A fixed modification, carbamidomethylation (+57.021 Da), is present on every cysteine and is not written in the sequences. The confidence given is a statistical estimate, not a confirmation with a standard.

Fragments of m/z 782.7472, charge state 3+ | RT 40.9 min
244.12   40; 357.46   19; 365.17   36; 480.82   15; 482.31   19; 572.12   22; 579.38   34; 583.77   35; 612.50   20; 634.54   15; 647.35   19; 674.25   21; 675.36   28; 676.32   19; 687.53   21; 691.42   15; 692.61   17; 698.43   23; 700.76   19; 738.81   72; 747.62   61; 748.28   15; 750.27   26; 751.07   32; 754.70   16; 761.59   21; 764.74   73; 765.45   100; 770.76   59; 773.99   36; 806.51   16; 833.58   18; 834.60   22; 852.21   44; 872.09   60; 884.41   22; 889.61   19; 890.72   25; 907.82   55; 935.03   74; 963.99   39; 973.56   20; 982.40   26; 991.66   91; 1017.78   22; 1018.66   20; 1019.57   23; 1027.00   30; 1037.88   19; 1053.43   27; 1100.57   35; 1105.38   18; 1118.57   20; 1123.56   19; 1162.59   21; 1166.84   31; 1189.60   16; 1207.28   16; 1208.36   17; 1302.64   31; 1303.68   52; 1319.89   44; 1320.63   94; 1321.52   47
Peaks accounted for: 365.17 y3 +AM[+15.9949]K, 579.38 y5 +TL, 765.45 y7 +GE, 852.21 y8 +S, 1123.56 y11 +GTL, 647.35 y13²⁺ +IG, 1053.43 b10, 1166.84 b11 +I, 583.77 b11²⁺, 612.50 b12²⁺ +G, 884.41 b18²⁺, 935.03 b19²⁺ +T, 991.66 b20²⁺ +L, 1027.00 b21²⁺ +A, 1100.57 b22²⁺ +M[+15.9949], 691.42 b14²⁺ or y6-NH3, 748.28 b15²⁺ or y7-NH3
Proposed peptide: LRDQDGVVAVIGGTLSGETLAM[+15.9949]K - 0.99
Theoretical neutral mass: 2345.2261 Da
Cleavages seen: 10 of 22
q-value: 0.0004
Precursor neutral mass: 2345.220 Da
Order not shown by the fragments: L1-V10, G13-L15, G17-E18

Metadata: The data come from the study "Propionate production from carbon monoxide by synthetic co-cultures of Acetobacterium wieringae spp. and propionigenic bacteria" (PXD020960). The study's record names Acetobacterium wieringae and Anaerotignum neopropionicum DSM 3847. Sample details: strain: Acetobacterium wieringae strain JM + Anaerotignum neopropionicum DSM 3847; material: cell pellet; treatment: carbon monoxide with 20 mM acetate; medium: basal medium with 1 mM formate, 0.1 g/L yeast extract, 20 mM acetate, CO/N2/CO2 (50:30:20) headspace; time: day 15; extract: SDS lysate, in-gel trypsin digest; fraction: gel slice 2. enzyme=trypsin. The instrument in this experiment was LTQ Orbitrap; ions were fragmented by CID. Expect fragment mass errors of up to 0.5 m/z.